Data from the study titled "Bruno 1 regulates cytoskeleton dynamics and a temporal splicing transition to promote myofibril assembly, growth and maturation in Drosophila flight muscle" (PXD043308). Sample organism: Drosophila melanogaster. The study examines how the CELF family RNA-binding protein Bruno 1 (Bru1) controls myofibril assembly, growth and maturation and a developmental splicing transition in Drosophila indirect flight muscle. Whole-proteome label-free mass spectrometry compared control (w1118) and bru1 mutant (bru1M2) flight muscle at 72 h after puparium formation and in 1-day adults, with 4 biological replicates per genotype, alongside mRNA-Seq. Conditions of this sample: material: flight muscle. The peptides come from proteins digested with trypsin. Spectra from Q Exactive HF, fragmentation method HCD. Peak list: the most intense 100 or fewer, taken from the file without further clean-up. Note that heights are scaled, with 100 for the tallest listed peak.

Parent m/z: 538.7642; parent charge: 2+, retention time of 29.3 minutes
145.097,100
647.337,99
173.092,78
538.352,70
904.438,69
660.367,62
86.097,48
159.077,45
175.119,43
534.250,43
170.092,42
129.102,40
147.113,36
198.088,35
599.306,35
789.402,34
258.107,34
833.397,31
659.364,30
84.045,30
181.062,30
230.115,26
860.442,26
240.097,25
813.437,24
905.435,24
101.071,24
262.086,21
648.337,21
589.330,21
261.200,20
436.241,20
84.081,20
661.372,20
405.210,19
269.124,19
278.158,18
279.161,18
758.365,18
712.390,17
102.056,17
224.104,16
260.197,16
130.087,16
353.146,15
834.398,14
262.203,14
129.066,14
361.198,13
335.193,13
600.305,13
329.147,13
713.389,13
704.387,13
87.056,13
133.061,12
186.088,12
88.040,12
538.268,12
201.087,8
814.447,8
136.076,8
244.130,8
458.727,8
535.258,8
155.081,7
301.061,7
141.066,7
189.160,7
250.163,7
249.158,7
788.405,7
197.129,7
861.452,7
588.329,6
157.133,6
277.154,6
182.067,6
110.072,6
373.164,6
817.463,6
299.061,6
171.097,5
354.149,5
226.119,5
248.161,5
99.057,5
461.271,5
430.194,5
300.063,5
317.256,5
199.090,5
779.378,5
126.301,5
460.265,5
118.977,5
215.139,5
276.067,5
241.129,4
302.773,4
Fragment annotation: 175.12 y1 +R; 405.21 y3 +TE; 534.25 y4 +E; 647.34 y5 +I; 833.40 y6 +E(+57.02); 904.44 y7 +A; 173.09 b2 +TA; 244.13 b3 +A; 430.19 b4 +E(+57.02); 155.08 b2-H2O; 226.12 b3-H2O; 145.10 a2; 329.15 internal-AAE(+57.02); 84.05 immonium E-H2O; 86.10 immonium L/I; 102.06 immonium E; 535.26 y4 13C; 648.34 y5 13C; 834.40 y6 13C; 905.44 y7 13C
Assignment: TAAE(+57.02)IETER - fairly high
Formula: C43H73N13O19
Intensity explained: 35%
Bonds covered: 6 of 8
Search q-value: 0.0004